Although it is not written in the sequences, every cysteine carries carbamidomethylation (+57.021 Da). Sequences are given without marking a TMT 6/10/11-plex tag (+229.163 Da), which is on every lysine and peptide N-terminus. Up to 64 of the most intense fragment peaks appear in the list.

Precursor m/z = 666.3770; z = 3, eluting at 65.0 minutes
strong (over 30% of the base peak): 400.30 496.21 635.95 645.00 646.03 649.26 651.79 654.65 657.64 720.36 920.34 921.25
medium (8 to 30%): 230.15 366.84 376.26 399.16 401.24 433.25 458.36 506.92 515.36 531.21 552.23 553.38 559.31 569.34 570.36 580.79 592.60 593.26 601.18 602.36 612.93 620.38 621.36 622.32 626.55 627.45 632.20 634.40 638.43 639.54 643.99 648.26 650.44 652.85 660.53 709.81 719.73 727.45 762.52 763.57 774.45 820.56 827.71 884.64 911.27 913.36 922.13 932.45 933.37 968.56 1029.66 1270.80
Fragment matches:
y1 +K	376.26
y6	932.45
y7 +P	1029.66
y10 +PGS	1270.80
y10++	635.95
y12++ +PA	720.36
y15++ +GGT	827.71
y15+++	552.23
b3 +NGG	458.36
b4 +T	559.31
b6 +PA	727.45
b9 +PGS	968.56
b5-H2O	638.43
y2-NH3 or y7++	515.36
precursor-H2O+++	660.53
Candidate: NGGTPAPGSPAESLRK (high, 99%)
Mods: only the fixed ones; Elemental formula: C80[13C]8H147N23[15N]2O27; Calculated mass: 1996.1107 Da; Error: -0.8 ppm; Intensity explained: 21%; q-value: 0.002; Order not shown by the fragments: P5-A6, P7-S9, A11-R15

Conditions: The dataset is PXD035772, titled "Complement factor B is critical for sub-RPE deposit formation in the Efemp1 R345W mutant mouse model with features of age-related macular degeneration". The sample under study is from Mus musculus. Protease: trypsin. Fragment spectra were generated by CID and measured on Orbitrap Fusion Lumos. Low-resolution MS/MS; allow 0.5 m/z on fragment masses.